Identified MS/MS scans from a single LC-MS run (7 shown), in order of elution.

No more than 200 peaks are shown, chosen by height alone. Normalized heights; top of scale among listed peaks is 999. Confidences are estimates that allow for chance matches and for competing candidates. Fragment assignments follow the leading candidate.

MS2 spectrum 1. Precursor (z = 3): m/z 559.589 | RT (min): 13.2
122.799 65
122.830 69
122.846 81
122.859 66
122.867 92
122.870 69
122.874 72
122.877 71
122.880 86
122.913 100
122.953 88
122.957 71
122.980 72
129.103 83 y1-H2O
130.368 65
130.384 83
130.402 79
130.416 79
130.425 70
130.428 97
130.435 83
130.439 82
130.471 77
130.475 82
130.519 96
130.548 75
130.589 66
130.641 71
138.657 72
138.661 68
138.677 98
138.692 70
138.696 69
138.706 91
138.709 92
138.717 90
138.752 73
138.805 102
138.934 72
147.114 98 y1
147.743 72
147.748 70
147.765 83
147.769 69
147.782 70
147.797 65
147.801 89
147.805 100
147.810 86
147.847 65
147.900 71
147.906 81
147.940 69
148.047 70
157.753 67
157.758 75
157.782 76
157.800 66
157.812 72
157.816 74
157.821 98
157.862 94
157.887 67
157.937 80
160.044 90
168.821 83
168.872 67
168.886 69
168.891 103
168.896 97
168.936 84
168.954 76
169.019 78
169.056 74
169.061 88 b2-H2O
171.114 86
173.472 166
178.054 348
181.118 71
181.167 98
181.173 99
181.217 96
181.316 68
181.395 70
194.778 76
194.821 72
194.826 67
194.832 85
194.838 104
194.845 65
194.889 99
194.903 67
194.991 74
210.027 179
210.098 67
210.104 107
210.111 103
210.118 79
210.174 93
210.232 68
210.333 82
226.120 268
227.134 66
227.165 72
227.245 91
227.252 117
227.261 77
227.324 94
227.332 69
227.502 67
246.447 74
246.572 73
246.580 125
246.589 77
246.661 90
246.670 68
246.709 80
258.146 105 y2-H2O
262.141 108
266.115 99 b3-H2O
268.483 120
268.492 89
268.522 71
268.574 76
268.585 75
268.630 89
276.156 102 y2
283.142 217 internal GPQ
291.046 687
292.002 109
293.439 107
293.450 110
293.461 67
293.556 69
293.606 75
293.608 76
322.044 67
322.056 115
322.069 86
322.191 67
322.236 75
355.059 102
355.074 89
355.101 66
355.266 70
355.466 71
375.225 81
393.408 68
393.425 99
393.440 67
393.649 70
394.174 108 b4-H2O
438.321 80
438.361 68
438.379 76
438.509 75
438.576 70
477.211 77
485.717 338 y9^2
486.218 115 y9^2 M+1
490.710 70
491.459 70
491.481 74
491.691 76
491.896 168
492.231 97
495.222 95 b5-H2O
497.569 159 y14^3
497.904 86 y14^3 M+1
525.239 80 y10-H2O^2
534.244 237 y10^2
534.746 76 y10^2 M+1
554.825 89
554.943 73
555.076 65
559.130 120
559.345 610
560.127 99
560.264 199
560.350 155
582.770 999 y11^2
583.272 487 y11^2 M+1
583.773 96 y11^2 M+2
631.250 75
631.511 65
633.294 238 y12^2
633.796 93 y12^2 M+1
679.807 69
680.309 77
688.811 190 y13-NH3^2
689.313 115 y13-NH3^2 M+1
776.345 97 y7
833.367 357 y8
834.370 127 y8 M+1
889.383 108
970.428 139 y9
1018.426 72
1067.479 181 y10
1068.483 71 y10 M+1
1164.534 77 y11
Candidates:
1. EGPQTPPHGGGEQEEK 0.99
Modified residues: none
Molecular formula: C69H105N21O28
Share of listed intensity explained: 25%
Measured neutral mass: 1675.745 Da

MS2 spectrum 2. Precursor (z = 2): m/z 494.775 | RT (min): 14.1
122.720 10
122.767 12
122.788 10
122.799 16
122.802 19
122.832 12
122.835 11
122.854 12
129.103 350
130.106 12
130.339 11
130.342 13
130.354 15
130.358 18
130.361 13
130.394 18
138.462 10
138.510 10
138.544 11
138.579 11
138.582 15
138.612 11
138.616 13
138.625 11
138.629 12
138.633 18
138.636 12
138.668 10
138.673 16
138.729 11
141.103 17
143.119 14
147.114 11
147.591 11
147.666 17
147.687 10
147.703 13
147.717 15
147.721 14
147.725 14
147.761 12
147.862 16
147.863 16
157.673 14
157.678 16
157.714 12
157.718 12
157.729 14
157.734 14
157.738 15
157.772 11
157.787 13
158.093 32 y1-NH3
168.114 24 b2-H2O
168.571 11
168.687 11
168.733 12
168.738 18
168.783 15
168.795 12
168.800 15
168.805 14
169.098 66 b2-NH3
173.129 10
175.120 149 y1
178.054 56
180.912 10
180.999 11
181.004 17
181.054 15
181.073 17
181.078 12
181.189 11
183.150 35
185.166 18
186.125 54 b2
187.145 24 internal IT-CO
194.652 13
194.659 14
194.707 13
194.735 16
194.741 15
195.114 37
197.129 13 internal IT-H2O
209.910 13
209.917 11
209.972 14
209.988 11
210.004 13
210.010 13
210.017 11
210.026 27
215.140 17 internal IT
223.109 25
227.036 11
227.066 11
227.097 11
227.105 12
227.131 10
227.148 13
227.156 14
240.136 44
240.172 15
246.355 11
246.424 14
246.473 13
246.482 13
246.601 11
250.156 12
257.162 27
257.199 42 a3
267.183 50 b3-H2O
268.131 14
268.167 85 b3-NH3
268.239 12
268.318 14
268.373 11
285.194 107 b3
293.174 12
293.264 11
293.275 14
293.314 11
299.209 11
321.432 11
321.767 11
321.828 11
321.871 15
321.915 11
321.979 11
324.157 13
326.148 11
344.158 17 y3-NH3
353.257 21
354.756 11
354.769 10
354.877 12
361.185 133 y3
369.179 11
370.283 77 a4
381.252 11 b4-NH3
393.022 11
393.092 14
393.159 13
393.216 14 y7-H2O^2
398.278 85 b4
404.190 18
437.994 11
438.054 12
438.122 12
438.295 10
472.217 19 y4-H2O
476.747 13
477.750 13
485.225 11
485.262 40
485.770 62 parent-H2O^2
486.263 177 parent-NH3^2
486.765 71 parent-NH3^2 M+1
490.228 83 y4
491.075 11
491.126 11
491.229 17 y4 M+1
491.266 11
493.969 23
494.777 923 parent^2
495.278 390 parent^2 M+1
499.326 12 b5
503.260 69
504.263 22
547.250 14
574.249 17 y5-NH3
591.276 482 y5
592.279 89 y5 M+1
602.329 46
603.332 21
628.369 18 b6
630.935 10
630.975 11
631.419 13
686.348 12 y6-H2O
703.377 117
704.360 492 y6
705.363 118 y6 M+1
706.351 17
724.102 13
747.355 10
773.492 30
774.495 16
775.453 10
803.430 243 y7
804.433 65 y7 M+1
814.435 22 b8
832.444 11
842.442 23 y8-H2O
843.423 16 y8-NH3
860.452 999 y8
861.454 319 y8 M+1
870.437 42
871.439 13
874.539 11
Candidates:
1. KGVITEGER 0.99
Modified residues: none
Molecular formula: C41H73N13O15
Share of listed intensity explained: 67%
Measured neutral mass: 987.535 Da

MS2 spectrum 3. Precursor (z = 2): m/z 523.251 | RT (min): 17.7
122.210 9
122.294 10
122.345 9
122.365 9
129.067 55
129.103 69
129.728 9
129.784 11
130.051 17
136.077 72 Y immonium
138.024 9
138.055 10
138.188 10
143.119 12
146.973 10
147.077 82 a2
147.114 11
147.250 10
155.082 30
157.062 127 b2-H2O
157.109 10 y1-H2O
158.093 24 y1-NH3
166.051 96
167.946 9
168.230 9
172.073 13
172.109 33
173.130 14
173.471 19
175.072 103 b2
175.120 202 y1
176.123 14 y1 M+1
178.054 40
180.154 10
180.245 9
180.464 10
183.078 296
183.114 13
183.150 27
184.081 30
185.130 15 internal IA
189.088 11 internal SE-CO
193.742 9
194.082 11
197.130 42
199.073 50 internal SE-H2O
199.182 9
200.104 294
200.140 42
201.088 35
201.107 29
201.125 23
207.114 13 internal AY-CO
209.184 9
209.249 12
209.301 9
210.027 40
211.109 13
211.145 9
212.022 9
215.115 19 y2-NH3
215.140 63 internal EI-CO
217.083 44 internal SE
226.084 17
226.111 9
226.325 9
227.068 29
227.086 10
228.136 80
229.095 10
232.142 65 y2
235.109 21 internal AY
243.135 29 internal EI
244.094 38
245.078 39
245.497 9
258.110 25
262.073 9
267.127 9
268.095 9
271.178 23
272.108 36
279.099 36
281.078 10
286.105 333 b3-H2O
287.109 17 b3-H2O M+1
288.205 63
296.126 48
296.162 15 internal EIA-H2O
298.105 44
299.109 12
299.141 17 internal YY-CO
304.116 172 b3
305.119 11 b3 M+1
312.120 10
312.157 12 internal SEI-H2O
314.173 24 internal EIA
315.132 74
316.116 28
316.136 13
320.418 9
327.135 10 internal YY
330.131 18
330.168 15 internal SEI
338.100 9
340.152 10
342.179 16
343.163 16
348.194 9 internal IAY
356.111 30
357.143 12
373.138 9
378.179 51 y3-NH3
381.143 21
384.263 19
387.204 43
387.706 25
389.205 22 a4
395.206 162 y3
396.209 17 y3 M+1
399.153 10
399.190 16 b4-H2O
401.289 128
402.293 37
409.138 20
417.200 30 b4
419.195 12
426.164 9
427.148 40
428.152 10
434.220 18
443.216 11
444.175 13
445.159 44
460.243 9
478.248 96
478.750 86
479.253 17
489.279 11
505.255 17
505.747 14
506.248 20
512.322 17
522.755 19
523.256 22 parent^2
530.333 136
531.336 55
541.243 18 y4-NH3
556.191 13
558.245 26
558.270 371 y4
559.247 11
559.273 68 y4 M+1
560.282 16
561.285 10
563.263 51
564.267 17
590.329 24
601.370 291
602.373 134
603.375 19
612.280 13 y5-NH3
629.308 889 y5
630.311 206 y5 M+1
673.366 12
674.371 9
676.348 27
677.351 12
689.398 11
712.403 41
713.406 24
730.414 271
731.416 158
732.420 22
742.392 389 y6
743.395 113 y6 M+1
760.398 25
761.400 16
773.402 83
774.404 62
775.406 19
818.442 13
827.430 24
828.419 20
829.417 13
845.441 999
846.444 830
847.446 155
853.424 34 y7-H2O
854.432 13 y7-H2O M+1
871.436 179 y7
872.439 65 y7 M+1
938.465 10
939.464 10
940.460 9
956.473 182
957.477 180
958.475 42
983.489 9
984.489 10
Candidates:
1. SSEIAYYGR 0.99
Modified residues: none
Molecular formula: C46H68N12O16
Share of listed intensity explained: 37%
Measured neutral mass: 1044.487 Da
Apparently also in the isolation window: AQDEAELIR, 2+, precursor 522.77. Ions: 200.104 (b2) | 288.205 (y2) | 315.132 (b3) | 401.289 (y3) | 444.175 (b4) | 530.333 (y4) | 601.370 (y5) | 730.414 (y6) | 845.441 (y7)

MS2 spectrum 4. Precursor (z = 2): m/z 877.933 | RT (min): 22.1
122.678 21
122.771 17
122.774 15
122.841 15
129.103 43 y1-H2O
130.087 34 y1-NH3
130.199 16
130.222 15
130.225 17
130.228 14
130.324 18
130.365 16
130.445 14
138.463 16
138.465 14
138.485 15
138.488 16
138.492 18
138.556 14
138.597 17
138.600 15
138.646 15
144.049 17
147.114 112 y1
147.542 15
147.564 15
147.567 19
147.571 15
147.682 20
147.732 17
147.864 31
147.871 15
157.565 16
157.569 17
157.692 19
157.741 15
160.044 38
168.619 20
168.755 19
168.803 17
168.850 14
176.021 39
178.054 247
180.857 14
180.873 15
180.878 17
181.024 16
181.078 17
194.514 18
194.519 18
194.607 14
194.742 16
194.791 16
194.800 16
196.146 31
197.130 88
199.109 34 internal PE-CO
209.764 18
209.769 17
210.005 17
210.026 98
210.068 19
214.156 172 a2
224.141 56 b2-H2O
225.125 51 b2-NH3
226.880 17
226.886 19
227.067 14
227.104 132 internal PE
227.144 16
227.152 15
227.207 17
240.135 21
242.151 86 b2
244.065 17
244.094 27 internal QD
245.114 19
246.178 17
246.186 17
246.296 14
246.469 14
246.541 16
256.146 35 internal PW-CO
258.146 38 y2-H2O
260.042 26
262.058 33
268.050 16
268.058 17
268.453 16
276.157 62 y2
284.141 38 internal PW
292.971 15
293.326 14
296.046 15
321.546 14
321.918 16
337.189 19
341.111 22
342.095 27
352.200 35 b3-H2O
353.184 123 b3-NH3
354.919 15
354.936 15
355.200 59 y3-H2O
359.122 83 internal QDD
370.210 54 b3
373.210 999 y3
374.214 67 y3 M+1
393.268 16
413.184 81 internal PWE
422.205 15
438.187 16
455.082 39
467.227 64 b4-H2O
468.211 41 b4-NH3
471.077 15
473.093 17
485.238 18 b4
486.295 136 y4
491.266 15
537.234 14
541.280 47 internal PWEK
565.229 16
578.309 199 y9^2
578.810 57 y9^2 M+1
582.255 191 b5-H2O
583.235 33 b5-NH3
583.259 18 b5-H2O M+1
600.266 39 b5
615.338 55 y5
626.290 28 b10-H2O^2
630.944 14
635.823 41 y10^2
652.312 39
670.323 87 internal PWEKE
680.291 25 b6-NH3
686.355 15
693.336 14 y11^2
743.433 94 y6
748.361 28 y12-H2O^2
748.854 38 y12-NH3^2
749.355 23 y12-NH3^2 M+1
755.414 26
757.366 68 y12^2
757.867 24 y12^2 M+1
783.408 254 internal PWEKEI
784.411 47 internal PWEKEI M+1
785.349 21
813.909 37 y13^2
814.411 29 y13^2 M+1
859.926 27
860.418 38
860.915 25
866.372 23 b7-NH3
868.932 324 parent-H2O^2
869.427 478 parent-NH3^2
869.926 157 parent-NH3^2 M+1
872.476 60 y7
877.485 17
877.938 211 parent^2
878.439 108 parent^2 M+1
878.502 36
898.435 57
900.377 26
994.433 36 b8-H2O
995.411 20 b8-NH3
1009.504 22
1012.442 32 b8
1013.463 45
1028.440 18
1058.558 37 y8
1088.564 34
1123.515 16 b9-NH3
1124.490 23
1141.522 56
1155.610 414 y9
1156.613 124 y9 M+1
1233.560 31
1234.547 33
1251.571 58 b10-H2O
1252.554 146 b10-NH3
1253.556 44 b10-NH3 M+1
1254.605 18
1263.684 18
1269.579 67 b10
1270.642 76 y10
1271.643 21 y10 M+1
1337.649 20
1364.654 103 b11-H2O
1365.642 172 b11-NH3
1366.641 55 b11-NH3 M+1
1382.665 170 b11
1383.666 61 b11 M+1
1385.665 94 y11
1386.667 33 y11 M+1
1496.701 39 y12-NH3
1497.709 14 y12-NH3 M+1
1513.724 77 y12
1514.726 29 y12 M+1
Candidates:
1. QLQDDPWEKEIPEK 0.99
Modified residues: none
Molecular formula: C78H119N19O27
Share of listed intensity explained: 73%
Measured neutral mass: 1753.851 Da

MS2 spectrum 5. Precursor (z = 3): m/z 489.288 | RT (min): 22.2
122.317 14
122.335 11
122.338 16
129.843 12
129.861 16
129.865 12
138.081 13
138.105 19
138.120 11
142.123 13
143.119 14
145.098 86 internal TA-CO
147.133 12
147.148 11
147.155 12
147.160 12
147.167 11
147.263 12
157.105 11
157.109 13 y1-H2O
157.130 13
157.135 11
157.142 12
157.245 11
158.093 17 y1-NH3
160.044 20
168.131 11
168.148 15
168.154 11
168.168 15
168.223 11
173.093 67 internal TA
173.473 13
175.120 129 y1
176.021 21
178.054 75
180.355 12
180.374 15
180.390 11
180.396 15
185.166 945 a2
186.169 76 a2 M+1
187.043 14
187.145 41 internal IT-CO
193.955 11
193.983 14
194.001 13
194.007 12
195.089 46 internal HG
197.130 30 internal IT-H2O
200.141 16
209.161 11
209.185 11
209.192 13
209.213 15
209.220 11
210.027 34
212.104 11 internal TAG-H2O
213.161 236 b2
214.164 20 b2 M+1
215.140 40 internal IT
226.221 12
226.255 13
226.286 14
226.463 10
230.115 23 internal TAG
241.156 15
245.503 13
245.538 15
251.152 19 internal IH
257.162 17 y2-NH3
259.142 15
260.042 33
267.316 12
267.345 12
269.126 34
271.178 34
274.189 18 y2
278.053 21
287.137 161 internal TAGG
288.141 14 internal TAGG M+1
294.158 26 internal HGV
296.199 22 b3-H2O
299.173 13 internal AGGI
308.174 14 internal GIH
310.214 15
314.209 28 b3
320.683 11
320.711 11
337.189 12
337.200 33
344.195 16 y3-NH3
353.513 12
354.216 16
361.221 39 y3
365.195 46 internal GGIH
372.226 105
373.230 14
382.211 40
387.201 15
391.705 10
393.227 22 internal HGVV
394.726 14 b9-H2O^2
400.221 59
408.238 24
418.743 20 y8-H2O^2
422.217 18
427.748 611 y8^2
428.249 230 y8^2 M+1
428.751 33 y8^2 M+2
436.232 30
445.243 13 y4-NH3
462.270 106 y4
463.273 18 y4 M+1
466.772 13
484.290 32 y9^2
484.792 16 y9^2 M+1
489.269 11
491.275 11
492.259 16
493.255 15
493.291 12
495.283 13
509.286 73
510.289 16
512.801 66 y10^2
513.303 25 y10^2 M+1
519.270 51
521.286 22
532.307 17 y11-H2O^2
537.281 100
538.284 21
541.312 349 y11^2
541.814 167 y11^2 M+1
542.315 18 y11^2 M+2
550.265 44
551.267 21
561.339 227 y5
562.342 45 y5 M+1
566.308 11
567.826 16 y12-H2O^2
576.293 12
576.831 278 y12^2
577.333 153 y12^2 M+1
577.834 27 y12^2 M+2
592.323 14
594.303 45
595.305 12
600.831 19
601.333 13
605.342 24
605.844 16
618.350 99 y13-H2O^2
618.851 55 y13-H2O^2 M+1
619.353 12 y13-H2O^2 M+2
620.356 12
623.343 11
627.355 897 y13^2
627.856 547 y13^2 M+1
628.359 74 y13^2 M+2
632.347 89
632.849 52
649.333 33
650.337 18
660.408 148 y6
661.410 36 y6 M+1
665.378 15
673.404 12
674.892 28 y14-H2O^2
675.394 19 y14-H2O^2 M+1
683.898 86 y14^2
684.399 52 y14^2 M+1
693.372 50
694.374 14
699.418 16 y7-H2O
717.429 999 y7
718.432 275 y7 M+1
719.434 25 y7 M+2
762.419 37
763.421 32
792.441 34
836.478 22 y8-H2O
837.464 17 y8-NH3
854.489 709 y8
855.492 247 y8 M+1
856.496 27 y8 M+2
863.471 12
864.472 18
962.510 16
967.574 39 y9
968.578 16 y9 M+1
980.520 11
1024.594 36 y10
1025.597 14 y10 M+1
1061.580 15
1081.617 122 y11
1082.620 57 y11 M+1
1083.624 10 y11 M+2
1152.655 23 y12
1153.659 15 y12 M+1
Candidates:
1. VITAGGIHGVVTSVR 0.99
Modified residues: none
Molecular formula: C64H112N20O19
Share of listed intensity explained: 79%
Measured neutral mass: 1464.842 Da

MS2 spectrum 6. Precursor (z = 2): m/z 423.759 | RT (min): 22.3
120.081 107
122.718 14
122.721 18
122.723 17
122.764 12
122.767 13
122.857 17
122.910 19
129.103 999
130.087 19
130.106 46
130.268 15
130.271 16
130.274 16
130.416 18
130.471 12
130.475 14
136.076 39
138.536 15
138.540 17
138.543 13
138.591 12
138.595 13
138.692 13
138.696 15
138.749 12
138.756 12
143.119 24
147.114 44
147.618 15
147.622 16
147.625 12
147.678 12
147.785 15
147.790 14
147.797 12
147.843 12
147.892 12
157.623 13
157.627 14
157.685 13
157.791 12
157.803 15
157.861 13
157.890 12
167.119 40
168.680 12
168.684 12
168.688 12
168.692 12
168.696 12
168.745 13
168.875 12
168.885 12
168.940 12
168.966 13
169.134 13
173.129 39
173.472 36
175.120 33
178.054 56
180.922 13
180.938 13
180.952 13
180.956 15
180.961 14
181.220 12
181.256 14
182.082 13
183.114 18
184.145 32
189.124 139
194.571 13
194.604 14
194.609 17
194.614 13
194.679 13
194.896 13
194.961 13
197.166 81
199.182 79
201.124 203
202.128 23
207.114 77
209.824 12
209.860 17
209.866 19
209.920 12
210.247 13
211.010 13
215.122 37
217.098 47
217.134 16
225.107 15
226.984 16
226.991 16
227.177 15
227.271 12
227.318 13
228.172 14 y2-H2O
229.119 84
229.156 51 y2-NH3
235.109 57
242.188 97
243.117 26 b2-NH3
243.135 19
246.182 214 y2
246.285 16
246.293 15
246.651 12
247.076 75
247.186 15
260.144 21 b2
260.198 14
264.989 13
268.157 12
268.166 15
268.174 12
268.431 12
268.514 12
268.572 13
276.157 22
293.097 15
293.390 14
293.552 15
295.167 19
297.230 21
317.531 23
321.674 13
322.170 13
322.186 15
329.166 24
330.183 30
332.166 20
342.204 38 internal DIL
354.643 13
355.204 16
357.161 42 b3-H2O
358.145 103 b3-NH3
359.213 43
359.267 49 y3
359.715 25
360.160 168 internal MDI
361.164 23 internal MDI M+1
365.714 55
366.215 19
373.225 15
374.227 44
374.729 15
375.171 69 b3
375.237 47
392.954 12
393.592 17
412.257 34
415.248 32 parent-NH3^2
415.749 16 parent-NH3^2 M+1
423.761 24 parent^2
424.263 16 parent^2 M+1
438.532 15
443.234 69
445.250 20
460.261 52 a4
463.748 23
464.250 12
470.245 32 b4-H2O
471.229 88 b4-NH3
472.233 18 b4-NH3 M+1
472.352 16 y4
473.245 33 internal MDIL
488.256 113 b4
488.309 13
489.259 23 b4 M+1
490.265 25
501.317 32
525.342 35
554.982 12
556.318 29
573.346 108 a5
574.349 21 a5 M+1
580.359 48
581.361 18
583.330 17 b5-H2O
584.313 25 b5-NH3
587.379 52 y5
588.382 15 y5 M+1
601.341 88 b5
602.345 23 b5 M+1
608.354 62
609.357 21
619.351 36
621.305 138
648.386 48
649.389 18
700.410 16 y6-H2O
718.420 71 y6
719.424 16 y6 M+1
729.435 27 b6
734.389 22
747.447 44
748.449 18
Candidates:
1. KMDILKV 0.99
Modified residues: none
Molecular formula: C38H71N9O10S
Share of listed intensity explained: 26%
Measured neutral mass: 845.503 Da

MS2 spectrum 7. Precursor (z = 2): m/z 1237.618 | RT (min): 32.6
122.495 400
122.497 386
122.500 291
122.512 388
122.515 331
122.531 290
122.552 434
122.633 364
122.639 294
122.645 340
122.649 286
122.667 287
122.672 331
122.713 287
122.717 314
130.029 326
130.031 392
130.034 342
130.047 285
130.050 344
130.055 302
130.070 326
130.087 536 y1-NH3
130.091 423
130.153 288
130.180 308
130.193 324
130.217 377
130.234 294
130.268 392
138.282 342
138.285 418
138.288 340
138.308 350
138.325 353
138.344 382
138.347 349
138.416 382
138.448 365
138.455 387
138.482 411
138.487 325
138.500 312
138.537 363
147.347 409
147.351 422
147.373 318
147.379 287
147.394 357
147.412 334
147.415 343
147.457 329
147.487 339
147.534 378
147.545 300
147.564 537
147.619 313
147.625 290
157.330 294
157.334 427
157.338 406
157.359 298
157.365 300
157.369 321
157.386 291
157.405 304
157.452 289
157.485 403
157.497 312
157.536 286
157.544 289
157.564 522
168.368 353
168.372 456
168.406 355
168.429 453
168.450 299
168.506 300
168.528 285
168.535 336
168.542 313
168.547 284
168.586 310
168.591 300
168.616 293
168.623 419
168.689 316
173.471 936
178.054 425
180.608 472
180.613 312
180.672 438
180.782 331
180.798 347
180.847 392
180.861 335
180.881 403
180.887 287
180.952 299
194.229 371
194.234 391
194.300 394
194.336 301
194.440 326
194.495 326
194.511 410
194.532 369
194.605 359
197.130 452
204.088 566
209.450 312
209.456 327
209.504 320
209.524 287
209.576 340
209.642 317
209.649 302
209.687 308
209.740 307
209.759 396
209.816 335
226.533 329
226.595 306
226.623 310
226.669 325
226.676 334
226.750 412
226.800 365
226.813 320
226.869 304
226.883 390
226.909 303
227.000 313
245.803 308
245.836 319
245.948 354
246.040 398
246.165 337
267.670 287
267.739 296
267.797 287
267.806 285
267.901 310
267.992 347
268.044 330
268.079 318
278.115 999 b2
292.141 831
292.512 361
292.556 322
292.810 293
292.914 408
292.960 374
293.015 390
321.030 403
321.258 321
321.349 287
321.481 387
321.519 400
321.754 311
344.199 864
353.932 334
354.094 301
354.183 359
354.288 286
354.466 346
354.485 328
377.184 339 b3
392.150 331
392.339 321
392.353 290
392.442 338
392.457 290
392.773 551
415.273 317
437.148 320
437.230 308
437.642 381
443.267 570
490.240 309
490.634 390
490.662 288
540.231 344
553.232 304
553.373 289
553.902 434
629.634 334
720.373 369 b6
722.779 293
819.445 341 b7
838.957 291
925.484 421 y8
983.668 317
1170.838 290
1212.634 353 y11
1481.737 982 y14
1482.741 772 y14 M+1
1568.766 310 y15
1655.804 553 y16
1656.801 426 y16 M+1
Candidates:
1. YNVPVFVSSPGDSSIGMNLSYLK 0.90
Modified residues: none
Molecular formula: C112H172N26O35S
Share of listed intensity explained: 9%
Measured neutral mass: 2473.221 Da

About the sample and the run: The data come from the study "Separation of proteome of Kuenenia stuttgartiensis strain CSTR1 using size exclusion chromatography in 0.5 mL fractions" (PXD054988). Sample: Candidatus Kuenenia stuttgartensis. Sample details: run type: fraction series; strain: CSTR1; material: cell extract; extract: size exclusion fraction F4 (0.5 mL); fraction: F4. Cleaved with trypsin. For these measurements the instrument was Orbitrap Fusion and fragmentation was done by HCD.